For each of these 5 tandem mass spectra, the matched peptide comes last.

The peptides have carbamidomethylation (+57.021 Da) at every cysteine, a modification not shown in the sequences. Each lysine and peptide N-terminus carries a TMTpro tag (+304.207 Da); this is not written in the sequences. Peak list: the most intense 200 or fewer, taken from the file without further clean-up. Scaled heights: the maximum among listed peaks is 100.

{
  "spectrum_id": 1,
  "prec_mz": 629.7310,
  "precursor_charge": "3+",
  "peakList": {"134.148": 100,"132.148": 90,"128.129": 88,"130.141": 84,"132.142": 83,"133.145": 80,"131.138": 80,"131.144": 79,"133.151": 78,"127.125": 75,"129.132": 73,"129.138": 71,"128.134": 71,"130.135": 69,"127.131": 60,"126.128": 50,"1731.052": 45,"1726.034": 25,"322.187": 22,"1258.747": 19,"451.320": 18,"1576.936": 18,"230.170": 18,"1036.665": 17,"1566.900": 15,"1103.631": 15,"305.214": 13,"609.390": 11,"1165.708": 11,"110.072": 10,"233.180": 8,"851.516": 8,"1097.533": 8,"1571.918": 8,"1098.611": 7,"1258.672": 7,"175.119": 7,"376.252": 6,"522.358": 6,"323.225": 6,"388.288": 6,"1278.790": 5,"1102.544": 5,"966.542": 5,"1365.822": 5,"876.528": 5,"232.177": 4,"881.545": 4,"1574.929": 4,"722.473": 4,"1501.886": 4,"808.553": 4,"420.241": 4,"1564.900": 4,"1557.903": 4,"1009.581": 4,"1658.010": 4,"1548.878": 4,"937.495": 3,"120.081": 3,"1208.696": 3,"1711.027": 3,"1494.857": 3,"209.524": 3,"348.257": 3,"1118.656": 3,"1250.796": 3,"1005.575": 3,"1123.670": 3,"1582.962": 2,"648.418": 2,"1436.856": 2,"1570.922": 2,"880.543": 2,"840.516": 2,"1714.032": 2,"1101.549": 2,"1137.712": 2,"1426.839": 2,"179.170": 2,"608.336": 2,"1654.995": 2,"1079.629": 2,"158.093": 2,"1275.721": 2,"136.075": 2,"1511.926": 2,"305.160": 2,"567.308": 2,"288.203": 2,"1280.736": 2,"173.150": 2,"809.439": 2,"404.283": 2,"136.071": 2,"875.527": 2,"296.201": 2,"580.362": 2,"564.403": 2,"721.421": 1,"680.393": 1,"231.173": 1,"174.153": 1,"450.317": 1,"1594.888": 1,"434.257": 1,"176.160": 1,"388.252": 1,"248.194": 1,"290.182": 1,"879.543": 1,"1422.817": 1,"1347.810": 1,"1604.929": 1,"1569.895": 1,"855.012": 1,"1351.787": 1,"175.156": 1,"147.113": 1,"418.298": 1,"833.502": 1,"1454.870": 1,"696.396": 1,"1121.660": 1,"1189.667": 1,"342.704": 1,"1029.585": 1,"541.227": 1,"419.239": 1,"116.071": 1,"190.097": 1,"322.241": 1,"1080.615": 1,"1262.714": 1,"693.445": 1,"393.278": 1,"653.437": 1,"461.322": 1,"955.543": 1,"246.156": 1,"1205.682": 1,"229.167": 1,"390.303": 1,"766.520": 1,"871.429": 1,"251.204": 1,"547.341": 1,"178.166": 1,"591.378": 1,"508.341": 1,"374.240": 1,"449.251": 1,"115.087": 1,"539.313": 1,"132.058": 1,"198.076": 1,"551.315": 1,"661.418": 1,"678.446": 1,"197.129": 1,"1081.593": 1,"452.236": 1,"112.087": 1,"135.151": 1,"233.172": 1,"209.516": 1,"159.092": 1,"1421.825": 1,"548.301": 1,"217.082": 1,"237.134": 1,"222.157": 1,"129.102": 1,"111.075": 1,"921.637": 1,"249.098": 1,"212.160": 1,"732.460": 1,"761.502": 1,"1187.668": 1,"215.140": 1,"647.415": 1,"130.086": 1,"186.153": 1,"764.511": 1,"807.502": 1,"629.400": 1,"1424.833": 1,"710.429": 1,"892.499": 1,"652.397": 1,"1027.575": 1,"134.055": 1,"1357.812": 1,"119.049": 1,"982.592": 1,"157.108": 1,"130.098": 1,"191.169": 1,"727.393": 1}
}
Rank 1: AKLDELSAK
Probability: 0.99
Modified residues: only the fixed ones
Elemental formula: C66[13C]21H150N14[15N]6O24
From protein: Structural maintenance of chromosomes protein (SMC3, A0A9F2WI87)
Observed mass: 1886.171 Da
Order not fixed by the main ion series: none
Fragment ions:
451.320,y1
522.358,y2
609.390,y3
722.473,y4
851.516,y5
966.542,y6
1079.629,y7
1511.926,y8
376.252,b1
808.553,b2
921.637,b3
461.322,b3^2
1036.665,b4
1165.708,b5
1278.790,b6
1365.822,b7
1436.856,b8
591.378,y3-H2O
833.502,y5-H2O
1347.810,b7-H2O
348.257,a1
1137.712,a5
1250.796,a6
661.418,int KLD
305.214,whole tag
126.128,reporter ion
127.125,reporter ion
127.131,reporter ion
128.129,reporter ion
128.134,reporter ion
129.132,reporter ion
129.138,reporter ion
130.135,reporter ion
130.141,reporter ion
131.138,reporter ion
131.144,reporter ion
132.142,reporter ion
132.148,reporter ion
133.145,reporter ion
133.151,reporter ion
134.148,reporter ion
135.151,reporter ion

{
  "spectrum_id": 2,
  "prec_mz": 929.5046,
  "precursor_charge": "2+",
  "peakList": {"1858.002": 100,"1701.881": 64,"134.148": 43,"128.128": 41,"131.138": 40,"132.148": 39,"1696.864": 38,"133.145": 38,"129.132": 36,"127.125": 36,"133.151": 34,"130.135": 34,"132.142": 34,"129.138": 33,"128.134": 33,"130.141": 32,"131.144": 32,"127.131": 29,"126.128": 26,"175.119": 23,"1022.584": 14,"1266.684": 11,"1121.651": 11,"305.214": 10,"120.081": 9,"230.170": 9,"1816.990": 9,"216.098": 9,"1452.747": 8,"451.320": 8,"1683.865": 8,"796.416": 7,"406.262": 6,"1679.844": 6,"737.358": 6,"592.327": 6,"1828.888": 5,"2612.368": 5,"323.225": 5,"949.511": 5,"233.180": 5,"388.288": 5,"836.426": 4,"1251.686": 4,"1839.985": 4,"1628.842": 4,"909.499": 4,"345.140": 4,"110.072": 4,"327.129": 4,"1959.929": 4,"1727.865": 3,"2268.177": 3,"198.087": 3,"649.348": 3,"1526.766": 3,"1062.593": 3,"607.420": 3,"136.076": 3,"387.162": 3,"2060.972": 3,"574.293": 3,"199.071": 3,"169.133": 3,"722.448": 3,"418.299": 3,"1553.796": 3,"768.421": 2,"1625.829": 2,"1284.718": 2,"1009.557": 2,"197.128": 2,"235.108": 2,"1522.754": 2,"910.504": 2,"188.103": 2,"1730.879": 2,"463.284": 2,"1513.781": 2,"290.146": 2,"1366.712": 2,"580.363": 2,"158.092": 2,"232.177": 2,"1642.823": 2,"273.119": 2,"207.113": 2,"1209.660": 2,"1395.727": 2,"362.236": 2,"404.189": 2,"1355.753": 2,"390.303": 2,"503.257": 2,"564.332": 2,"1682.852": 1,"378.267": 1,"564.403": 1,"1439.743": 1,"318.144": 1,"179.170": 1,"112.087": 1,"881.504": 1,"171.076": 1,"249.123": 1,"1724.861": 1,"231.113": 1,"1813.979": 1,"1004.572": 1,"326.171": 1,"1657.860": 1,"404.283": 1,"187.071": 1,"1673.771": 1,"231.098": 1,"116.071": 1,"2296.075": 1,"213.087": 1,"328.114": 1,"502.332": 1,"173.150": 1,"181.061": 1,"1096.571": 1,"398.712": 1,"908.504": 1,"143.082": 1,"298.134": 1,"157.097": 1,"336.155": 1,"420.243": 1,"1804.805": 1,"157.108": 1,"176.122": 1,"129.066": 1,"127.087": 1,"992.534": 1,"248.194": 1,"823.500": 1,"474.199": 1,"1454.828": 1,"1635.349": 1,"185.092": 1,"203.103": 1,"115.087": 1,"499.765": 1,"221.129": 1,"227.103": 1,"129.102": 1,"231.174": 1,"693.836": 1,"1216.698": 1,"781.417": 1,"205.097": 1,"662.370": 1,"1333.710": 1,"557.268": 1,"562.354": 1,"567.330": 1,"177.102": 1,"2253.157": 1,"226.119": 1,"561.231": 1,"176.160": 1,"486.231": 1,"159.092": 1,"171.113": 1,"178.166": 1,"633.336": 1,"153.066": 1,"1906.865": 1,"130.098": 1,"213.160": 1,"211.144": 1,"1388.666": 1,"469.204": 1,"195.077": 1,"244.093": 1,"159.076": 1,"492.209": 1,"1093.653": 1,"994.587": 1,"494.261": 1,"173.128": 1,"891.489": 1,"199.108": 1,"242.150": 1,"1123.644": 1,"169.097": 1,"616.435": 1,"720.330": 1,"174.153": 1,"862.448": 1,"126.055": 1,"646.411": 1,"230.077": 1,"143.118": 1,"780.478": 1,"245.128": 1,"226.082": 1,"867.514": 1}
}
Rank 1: TGEGFLLVYAVNDR
Probability: 0.99
Modified residues: only the fixed ones
Elemental formula: C78[13C]7H133N19[15N]2O25
From protein: Ras-related protein R-Ras (RRAS, A0A9F2MXQ5)
Observed mass: 1856.995 Da
Order not fixed by the main ion series: none
Fragment ions:
175.119,y1
290.146,y2
404.189,y3
503.257,y4
574.293,y5
737.358,y6
836.426,y7
949.511,y8
1062.593,y9
1209.660,y10
1266.684,y11
1395.727,y12
1452.747,y13
406.262,b1
463.284,b2
592.327,b3
649.348,b4
796.416,b5
909.499,b6
1022.584,b7
1121.651,b8
1284.718,b9
1355.753,b10
1454.828,b11
157.108,y1-H2O
158.092,y1-NH3
273.119,y2-NH3
387.162,y3-NH3
486.231,y4-NH3
557.268,y5-NH3
720.330,y6-NH3
891.489,b6-H2O
1004.572,b7-H2O
378.267,a1
564.332,a3
768.421,a5
881.504,a6
994.587,a7
1093.653,a8
1858.002,prec
226.082,int GEG-H2O
244.093,int GEG
112.087,imm(R-NH3)
120.081,imm(F)
136.076,imm(Y)
305.214,whole tag
126.128,reporter ion
127.125,reporter ion
127.131,reporter ion
128.128,reporter ion
128.134,reporter ion
129.132,reporter ion
129.138,reporter ion
130.135,reporter ion
130.141,reporter ion
131.138,reporter ion
131.144,reporter ion
132.142,reporter ion
132.148,reporter ion
133.145,reporter ion
133.151,reporter ion
134.148,reporter ion
176.122,y1+i
910.504,b6+i

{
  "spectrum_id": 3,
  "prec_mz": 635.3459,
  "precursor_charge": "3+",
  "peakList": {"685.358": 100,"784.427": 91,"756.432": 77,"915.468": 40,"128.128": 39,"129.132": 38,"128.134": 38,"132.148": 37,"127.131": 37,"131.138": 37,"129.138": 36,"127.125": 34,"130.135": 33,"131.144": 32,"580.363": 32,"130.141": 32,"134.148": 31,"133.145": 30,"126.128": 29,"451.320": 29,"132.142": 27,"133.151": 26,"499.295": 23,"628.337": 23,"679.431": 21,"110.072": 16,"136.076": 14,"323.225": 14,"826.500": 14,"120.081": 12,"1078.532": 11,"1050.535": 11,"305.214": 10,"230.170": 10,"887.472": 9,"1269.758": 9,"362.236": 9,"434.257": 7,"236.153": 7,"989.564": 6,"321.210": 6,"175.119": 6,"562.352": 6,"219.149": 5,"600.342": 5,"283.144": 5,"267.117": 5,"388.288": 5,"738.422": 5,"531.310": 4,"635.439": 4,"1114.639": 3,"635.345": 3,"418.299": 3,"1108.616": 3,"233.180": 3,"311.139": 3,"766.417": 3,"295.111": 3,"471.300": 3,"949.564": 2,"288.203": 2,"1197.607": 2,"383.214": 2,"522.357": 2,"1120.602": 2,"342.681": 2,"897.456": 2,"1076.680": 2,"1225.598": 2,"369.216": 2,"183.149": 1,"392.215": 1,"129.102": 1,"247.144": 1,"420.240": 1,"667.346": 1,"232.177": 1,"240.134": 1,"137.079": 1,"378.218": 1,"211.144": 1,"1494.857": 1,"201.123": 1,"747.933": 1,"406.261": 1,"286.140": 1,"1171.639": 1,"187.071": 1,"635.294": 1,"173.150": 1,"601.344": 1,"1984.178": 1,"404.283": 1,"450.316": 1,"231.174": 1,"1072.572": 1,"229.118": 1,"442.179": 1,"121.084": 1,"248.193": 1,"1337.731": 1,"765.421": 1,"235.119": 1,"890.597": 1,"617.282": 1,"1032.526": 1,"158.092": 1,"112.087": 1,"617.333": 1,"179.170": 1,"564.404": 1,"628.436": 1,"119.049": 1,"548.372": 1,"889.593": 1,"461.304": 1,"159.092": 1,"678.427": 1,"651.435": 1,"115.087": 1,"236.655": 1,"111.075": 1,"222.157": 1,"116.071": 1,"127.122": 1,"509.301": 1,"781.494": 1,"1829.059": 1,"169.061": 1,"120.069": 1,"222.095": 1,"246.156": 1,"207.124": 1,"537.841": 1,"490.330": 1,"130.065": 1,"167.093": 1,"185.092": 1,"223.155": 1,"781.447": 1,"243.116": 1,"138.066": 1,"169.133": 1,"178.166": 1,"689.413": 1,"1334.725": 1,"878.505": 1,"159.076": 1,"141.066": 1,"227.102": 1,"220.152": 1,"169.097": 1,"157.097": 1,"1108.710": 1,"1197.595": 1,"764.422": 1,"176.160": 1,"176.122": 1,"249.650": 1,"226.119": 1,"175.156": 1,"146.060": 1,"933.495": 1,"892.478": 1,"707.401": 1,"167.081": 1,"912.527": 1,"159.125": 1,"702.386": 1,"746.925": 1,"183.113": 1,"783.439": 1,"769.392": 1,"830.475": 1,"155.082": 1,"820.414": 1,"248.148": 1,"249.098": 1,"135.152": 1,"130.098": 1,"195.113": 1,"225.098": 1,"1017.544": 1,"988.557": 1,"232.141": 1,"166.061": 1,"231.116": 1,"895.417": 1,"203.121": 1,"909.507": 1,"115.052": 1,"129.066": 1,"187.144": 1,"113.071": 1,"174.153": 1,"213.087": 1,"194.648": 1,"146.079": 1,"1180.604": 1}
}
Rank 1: GHEGVMYFVEK
Probability: 0.99
Modified residues: only the fixed ones
Elemental formula: C75[13C]14H136N16[15N]4O23S
From protein: Myomesin-1-like (LOC103061972, A0A9F2QWU4)
Observed mass: 1903.016 Da
Order not fixed by the main ion series: none
Fragment ions:
451.320,y1
580.363,y2
679.431,y3
826.500,y4
989.564,y5
1120.602,y6
362.236,b1
499.295,b2
628.337,b3
685.358,b4
784.427,b5
915.468,b6
1078.532,b7
1225.598,b8
562.352,y2-H2O
667.346,b4-H2O
766.417,b5-H2O
897.456,b6-H2O
471.300,a2
600.342,a3
756.432,a5
887.472,a6
1050.535,a7
1197.607,a8
635.345,prec^3
129.102,int GV-CO
157.097,int GV
159.076,int EG-CO
169.061,int EG-H2O
187.071,int EG
201.123,int VE-CO
203.121,int VM-CO
219.149,int FV-CO
229.118,int VE
231.116,int VM
247.144,int FV
267.117,int MY-CO
283.144,int YF-CO
286.140,int EGV
295.111,int MY
311.139,int YF
442.179,int MYF
110.072,imm(H)
120.081,imm(F)
136.076,imm(Y)
305.214,whole tag
126.128,reporter ion
127.122,reporter ion
127.125,reporter ion
127.131,reporter ion
128.128,reporter ion
128.134,reporter ion
129.132,reporter ion
129.138,reporter ion
130.135,reporter ion
130.141,reporter ion
131.138,reporter ion
131.144,reporter ion
132.142,reporter ion
132.148,reporter ion
133.145,reporter ion
133.151,reporter ion
134.148,reporter ion
135.152,reporter ion
111.075,imm(H)+i
121.084,imm(F)+i
137.079,imm(Y)+i
220.152,int FV-CO+i
248.148,int FV+i
601.344,a3+i

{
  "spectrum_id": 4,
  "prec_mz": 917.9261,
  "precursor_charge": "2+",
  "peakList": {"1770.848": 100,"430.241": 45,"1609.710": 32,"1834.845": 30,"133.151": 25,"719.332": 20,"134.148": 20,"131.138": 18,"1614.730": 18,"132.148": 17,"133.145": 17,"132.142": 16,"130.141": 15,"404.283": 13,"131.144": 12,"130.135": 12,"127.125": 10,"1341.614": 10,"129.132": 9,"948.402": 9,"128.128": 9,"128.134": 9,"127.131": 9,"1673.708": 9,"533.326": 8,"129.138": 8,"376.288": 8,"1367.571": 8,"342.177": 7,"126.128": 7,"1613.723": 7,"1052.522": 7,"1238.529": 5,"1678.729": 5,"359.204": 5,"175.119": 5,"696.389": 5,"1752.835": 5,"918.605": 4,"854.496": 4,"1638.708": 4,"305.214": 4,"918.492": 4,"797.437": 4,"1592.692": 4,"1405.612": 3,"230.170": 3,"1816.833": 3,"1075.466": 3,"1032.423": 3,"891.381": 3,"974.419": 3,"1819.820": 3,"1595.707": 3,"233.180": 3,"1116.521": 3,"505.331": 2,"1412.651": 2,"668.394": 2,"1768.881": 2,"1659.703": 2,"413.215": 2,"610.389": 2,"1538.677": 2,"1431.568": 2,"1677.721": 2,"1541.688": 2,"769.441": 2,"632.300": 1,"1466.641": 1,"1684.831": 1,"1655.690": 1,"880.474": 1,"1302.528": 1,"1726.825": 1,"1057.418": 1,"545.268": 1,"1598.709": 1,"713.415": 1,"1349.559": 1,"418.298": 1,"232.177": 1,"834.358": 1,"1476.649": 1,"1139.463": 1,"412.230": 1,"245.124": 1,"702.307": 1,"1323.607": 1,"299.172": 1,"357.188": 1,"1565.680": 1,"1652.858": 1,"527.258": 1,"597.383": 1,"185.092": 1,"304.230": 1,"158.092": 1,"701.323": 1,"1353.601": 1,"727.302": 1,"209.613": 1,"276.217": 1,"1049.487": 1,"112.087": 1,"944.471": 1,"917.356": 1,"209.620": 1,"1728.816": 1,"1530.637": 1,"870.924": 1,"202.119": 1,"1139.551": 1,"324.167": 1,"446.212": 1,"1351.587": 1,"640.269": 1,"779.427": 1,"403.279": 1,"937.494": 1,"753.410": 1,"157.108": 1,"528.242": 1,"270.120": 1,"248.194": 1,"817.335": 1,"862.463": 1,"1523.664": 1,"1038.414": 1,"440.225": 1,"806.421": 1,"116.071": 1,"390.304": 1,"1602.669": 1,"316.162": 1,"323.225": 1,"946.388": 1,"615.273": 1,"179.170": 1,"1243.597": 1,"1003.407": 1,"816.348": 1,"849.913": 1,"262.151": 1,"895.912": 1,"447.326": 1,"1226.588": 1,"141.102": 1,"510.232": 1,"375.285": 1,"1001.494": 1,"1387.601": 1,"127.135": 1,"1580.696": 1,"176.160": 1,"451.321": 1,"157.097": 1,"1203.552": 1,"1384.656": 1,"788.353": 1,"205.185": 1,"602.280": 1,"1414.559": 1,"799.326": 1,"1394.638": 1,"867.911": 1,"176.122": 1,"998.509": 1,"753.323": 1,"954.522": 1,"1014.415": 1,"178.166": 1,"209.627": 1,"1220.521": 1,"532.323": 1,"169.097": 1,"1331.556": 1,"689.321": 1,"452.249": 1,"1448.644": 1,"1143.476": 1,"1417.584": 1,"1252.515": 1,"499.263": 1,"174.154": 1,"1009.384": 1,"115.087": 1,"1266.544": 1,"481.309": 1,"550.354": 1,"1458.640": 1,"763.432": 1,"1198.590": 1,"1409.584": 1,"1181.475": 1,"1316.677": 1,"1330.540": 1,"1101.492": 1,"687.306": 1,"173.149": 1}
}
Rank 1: VEYTM[+15.9949]GDSSDAPSR
Probability: 0.99
Modified residues: oxidation on M5
Elemental formula: C69[13C]7H120N18[15N]2O30S
From protein: Eukaryotic translation initiation factor 4 gamma 1 isoform X1 (EIF4G1, A0A9F5MUZ6)
Observed mass: 1833.838 Da
Order not fixed by the main ion series: none
Fragment ions:
175.119,y1
262.151,y2
359.204,y3
430.241,y4
545.268,y5
632.300,y6
719.332,y7
834.358,y8
891.381,y9
1038.414,y10
1139.463,y11
1302.528,y12
1431.568,y13
404.283,b1
533.326,b2
696.389,b3
797.437,b4
944.471,b5
1001.494,b6
1116.521,b7
1203.552,b8
1405.612,b10
1476.649,b11
157.108,y1-H2O
158.092,y1-NH3
245.124,y2-NH3
342.177,y3-NH3
412.230,y4-H2O
413.215,y4-NH3
527.258,y5-H2O
528.242,y5-NH3
615.273,y6-NH3
701.323,y7-H2O
702.307,y7-NH3
816.348,y8-H2O
817.335,y8-NH3
974.419,y10-CH4SO
1075.466,y11-CH4SO
1238.529,y12-CH4SO
1367.571,y13-CH4SO
779.427,b4-H2O
880.474,b5-CH4SO
937.494,b6-CH4SO
1052.522,b7-CH4SO
1139.551,b8-CH4SO
1226.588,b9-CH4SO
1341.614,b10-CH4SO
1387.601,b10-H2O
1412.651,b11-CH4SO
1458.640,b11-H2O
376.288,a1
505.331,a2
668.394,a3
769.441,a4
1834.845,prec
112.087,imm(R-NH3)
305.214,whole tag
126.128,reporter ion
127.125,reporter ion
127.131,reporter ion
127.135,reporter ion
128.128,reporter ion
128.134,reporter ion
129.132,reporter ion
129.138,reporter ion
130.135,reporter ion
130.141,reporter ion
131.138,reporter ion
131.144,reporter ion
132.142,reporter ion
132.148,reporter ion
133.145,reporter ion
133.151,reporter ion
134.148,reporter ion
176.122,y1+i

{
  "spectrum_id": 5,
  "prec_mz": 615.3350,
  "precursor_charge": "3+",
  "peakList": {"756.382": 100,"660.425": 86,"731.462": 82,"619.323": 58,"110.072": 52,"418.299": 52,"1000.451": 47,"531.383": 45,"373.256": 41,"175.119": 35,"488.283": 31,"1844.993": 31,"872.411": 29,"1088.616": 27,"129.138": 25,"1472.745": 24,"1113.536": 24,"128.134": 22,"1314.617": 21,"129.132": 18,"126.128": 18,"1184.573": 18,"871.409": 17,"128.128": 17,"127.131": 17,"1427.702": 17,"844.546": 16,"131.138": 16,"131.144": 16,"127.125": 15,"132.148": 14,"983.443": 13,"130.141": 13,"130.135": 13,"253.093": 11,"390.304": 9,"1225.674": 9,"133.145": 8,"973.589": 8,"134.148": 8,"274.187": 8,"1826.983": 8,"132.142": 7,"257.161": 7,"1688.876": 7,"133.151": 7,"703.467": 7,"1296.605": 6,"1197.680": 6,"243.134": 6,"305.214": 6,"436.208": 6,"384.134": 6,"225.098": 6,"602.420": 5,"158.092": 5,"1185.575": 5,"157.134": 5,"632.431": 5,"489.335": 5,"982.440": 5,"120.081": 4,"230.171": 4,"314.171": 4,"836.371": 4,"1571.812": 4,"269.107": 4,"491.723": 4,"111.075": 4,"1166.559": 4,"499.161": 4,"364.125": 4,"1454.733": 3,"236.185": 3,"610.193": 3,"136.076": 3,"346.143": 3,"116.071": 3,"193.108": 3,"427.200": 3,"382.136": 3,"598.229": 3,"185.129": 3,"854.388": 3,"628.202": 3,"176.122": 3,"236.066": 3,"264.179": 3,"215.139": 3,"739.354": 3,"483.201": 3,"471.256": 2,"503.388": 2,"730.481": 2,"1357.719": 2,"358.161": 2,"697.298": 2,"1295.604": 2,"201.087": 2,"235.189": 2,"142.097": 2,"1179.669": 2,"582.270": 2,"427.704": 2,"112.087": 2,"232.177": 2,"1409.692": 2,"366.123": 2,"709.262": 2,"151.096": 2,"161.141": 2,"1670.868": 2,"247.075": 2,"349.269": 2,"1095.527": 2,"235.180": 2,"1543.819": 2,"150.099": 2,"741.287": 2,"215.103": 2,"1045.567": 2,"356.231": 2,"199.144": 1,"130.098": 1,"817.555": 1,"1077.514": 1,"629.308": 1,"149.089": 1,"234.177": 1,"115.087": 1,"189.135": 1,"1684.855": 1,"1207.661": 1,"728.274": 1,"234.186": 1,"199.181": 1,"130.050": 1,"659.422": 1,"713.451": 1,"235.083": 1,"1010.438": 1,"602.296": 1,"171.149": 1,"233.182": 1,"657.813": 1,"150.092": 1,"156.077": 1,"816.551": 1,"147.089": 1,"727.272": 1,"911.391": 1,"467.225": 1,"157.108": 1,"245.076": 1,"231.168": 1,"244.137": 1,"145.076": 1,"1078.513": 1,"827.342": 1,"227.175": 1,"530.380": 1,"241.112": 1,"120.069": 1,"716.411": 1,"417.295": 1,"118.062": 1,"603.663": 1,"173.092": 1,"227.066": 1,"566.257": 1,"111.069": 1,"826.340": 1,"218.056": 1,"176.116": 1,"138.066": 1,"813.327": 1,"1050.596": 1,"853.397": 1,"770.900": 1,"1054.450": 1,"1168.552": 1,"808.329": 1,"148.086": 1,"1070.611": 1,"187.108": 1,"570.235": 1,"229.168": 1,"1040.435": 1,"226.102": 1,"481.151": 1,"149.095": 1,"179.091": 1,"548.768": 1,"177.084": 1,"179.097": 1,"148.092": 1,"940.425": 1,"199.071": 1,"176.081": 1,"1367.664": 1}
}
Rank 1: LIEALEDHMDVVR
Probability: 0.99
Modified residues: only the fixed ones
Elemental formula: C74[13C]7H135N19[15N]2O25S
From protein: Translational activator of cytochrome c oxidase 1 (LOC103060671, A0A9F2WLU7)
Observed mass: 1842.983 Da
Order not fixed by the main ion series: none
Fragment ions:
175.119,y1
274.187,y2
373.256,y3
488.283,y4
619.323,y5
756.382,y6
871.409,y7
436.208,y7^2
1000.451,y8
1113.536,y9
1184.573,y10
418.299,b1
531.383,b2
660.425,b3
731.462,b4
844.546,b5
973.589,b6
1088.616,b7
1225.674,b8
157.108,y1-H2O
158.092,y1-NH3
257.161,y2-NH3
356.231,y3-NH3
471.256,y4-NH3
602.296,y5-NH3
739.354,y6-NH3
853.397,y7-H2O
854.388,y7-NH3
427.200,y7-H2O^2
982.440,y8-H2O
491.723,y8-H2O^2
1095.527,y9-H2O
1166.559,y10-H2O
1295.604,y11-H2O
713.451,b4-H2O
1070.611,b7-H2O
1207.661,b8-H2O
390.304,a1
503.388,a2
632.431,a3
703.467,a4
816.551,a5
1197.680,a8
157.134,int AL-CO
171.149,int VV-CO
173.092,int EA-CO
185.129,int AL
187.108,int DV-CO
199.144,int VV
201.087,int EA
215.103,int DV
215.139,int IE-CO
225.098,int DH-CO
227.066,int ED-H2O
241.112,int HM-CO
243.134,int IE
245.076,int ED
247.075,int MD
253.093,int DH
269.107,int HM
314.171,int IEA
346.143,int MDV
358.161,int LED
364.125,int EDH-H2O
382.136,int EDH
384.134,int DHM
483.201,int HMDV
499.161,int DHMD
110.072,imm(H)
112.087,imm(R-NH3)
305.214,whole tag
126.128,reporter ion
127.125,reporter ion
127.131,reporter ion
128.128,reporter ion
128.134,reporter ion
129.132,reporter ion
129.138,reporter ion
130.135,reporter ion
130.141,reporter ion
131.138,reporter ion
131.144,reporter ion
132.142,reporter ion
132.148,reporter ion
133.145,reporter ion
133.151,reporter ion
134.148,reporter ion
111.075,imm(H)+i
176.122,y1+i
226.102,int DH-CO+i
244.137,int IE+i
427.704,y7-H2O^2+i
1185.575,y10+i

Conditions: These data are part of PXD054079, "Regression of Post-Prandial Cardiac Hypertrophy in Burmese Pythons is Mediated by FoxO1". This sample is of Python bivittatus origin. Proteins were proteolysed with trypsin. Note that the instrument was Q Exactive HF-X. Fragment m/z values are singly charged equivalents where a charge could be assigned, and as recorded otherwise.